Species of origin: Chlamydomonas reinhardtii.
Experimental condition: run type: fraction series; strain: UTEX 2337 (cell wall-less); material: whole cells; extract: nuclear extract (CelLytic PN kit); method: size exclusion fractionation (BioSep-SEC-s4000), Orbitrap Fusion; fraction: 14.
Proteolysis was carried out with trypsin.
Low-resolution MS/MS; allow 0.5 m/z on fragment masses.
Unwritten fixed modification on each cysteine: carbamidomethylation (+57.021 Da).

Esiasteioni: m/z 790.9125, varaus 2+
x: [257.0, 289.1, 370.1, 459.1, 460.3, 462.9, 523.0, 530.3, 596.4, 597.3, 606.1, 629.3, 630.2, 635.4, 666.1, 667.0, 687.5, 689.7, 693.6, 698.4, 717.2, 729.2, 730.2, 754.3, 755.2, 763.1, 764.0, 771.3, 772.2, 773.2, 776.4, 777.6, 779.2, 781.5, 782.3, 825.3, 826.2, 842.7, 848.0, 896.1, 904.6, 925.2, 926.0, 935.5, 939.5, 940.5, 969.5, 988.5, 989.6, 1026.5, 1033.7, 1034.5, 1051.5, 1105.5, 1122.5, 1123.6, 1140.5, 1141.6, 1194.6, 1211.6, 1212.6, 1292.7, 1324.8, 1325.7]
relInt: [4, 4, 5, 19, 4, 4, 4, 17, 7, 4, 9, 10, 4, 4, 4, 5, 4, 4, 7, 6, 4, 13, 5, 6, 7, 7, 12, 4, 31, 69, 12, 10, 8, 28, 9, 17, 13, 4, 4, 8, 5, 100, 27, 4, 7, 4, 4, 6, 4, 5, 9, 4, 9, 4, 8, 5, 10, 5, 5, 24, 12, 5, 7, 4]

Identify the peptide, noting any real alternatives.
NAAIANSYFVAGINR [high]

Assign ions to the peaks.
289.1: y2
459.1: y4
530.3: y5
629.3: y6
776.4: y7
939.5: y8
1026.5: y9
1140.5: y10
1211.6: y11
1324.8: y12
698.4: y13^2
257.0: b3
370.1: b4
1051.5: b10
1122.5: b11
1292.7: b13
1194.6: y11-17
935.5: b9-17
1105.5: b11-17
460.3: y4 13C
630.2: y6 13C
940.5: y8 13C
1141.6: y10 13C
1212.6: y11 13C
1325.7: y12 13C

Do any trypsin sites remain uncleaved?
No missed sites.